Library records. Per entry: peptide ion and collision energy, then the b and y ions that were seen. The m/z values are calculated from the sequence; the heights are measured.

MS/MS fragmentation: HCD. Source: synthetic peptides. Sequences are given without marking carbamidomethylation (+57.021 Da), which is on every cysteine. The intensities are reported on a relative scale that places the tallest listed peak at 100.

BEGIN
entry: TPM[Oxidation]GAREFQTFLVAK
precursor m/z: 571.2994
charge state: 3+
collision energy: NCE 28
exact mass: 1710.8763
147.113; 56 (y1)
199.108; 44 (b2)
218.150; 62 (y2)
317.218; 19 (y3)
430.302; 12 (y4)
453.711; 6 (b8(2+))
517.740; 25 (b9(2+))
568.264; 25 (b10(2+))
577.371; 12 (y5)
641.798; 25 (b11(2+))
655.367; 6 (y11(2+))
678.419; 25 (y6)
683.878; 100 (y12(2+))
698.340; 25 (b12(2+))
757.395; 100 (y13(2+))
805.922; 37 (y14(2+))
END

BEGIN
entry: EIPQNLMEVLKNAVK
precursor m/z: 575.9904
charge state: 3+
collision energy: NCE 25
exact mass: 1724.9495
243.134; 8 (b2)
629.863; 6 (y11(2+))
693.892; 5 (y12(2+))
742.419; 100 (y13(2+))
END

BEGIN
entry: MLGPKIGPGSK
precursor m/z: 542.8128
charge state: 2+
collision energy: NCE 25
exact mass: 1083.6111
147.113; 10 (y1)
234.145; 4 (y2)
245.132; 27 (b2)
291.166; 1 (y3)
302.153; 10 (b3)
388.219; 5 (y4)
392.240; 10 (y8(2+))
420.751; 100 (y9(2+))
445.241; 14 (y5)
477.293; 38 (y10(2+))
527.301; 2 (b5)
558.325; 8 (y6)
640.385; 6 (b6)
686.420; 2 (y7)
697.407; 3 (b7)
783.472; 13 (y8)
840.494; 51 (y9)
851.481; 3 (b9)
938.513; 6 (b10)
953.578; 6 (y10)
END

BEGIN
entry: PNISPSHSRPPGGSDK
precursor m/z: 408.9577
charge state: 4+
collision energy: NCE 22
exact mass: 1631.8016
147.113; 12 (y1)
212.103; 38 (b2)
346.509; 25 (y10(3+))
367.185; 12 (b7(2+))
407.871; 50 (y12(3+))
436.881; 62 (y13(3+))
450.730; 62 (y9(2+))
474.576; 50 (y14(3+))
496.239; 62 (b15(3+))
512.590; 75 (y15(3+))
519.260; 38 (y10(2+))
562.776; 12 (y11(2+))
611.302; 50 (y12(2+))
654.818; 100 (y13(2+))
END

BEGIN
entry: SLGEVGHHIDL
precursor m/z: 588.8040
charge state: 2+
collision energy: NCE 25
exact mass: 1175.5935
132.102; 2 (y1)
201.123; 41 (b2)
247.129; 14 (y2)
258.145; 13 (b3)
360.213; 4 (y3)
387.187; 21 (b4)
395.714; 2 (y7(2+))
409.201; 8 (b8(2+))
460.235; 4 (y8(2+))
465.743; 26 (b9(2+))
486.256; 8 (b5)
488.746; 71 (y9(2+))
497.272; 9 (y4)
523.257; 70 (b10(2+))
543.277; 1 (b6)
545.288; 17 (y10(2+))
634.331; 8 (y5)
680.336; 5 (b7)
691.352; 44 (y6)
790.421; 37 (y7)
817.395; 21 (b8)
919.463; 8 (y8)
930.479; 15 (b9)
976.485; 100 (y9)
1045.506; 2 (b10)
END

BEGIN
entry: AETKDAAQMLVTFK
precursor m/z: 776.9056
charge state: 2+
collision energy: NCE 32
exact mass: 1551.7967
147.113; 49 (y1)
201.087; 100 (b2)
294.181; 58 (y2)
302.135; 14 (b3)
395.229; 99 (y3)
408.198; 10 (b8(2+))
430.230; 3 (b4)
473.719; 11 (b9(2+))
494.297; 41 (y4)
530.261; 14 (b10(2+))
545.257; 32 (b5)
607.381; 21 (y5)
616.294; 18 (b6)
626.342; 42 (y11(2+))
676.866; 52 (y12(2+))
687.331; 11 (b7)
738.422; 25 (y6)
741.387; 8 (y13(2+))
815.389; 26 (b8)
866.480; 22 (y7)
937.518; 44 (y8)
946.430; 29 (b9)
1008.555; 51 (y9)
1059.514; 21 (b10)
1123.582; 93 (y10)
1158.582; 11 (b11)
1251.677; 15 (y11)
1259.630; 4 (b12)
1352.724; 11 (y12)
END

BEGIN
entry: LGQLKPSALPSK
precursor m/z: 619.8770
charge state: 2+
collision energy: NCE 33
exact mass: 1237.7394
147.113; 22 (y1)
171.113; 5 (b2)
234.145; 16 (y2)
299.171; 71 (b3)
331.198; 100 (y3)
412.255; 15 (b4)
414.253; 1 (y8(2+))
444.282; 6 (y4)
515.319; 2 (y5)
534.824; 3 (y10(2+))
540.350; 4 (b5)
563.335; 22 (y11(2+))
637.403; 1 (b6)
699.404; 67 (y7)
795.472; 16 (b8)
827.499; 22 (y8)
908.556; 37 (b9)
940.583; 12 (y9)
1092.641; 1 (b11)
1125.663; 1 (y11)
END

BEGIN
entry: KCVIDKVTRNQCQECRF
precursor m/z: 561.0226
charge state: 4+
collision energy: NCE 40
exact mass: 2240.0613
166.086; 27 (y1)
289.133; 18 (b2)
322.187; 12 (y2)
388.201; 27 (b3)
482.218; 58 (y3)
501.285; 12 (b4)
607.837; 6 (b10(2+))
611.261; 42 (y4)
616.312; 27 (b5)
649.280; 3 (y9(2+))
671.867; 6 (b11(2+))
699.804; 100 (y10(2+))
739.319; 24 (y5)
744.407; 9 (b6)
749.338; 79 (y11(2+))
813.385; 33 (y12(2+))
870.899; 27 (y13(2+))
899.350; 12 (y6)
927.441; 15 (y14(2+))
1141.451; 6 (y8)
END

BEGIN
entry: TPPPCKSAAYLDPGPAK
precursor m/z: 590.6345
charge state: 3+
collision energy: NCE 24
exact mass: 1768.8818
147.113; 1 (y1)
199.108; 26 (b2)
235.142; 1 (y5(2+))
296.160; 3 (b3)
315.203; 2 (y3)
372.224; 1 (y4)
420.208; 2 (b8(2+))
430.729; 3 (y8(2+))
455.726; 5 (b9(2+))
469.277; 65 (y5)
537.258; 7 (b10(2+))
584.304; 12 (y6)
593.800; 3 (b11(2+))
651.313; 22 (b12(2+))
697.388; 10 (y7)
737.872; 12 (y14(2+))
786.398; 100 (y15(2+))
834.924; 2 (y16(2+))
839.408; 2 (b8)
860.451; 7 (y8)
910.445; 4 (b9)
931.488; 3 (y9)
1073.508; 2 (b10)
END

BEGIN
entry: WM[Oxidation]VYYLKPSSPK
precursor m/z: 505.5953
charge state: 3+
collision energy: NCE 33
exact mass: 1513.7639
147.113; 8 (y1)
244.166; 29 (y2)
258.145; 16 (y5(2+))
322.192; 4 (y6(2+))
331.198; 9 (y3)
334.122; 14 (b2)
378.734; 2 (y7(2+))
418.230; 6 (y4)
433.190; 7 (b3)
460.266; 10 (y8(2+))
515.282; 100 (y5)
541.798; 19 (y9(2+))
591.332; 14 (y10(2+))
596.254; 3 (b4)
643.377; 21 (y6)
664.850; 17 (y11(2+))
756.461; 14 (y7)
759.317; 2 (b5)
872.401; 1 (b6)
919.525; 14 (y8)
1082.588; 13 (y9)
END

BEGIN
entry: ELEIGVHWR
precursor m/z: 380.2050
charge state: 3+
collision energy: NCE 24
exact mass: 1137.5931
175.119; 6 (y1)
243.134; 7 (b2)
249.632; 47 (y3(2+))
299.166; 12 (y4(2+))
327.677; 100 (y5(2+))
361.198; 26 (y2)
384.219; 46 (y6(2+))
448.741; 18 (y7(2+))
498.257; 42 (y3)
505.283; 2 (y8(2+))
597.326; 4 (y4)
654.347; 34 (y5)
767.431; 3 (y6)
END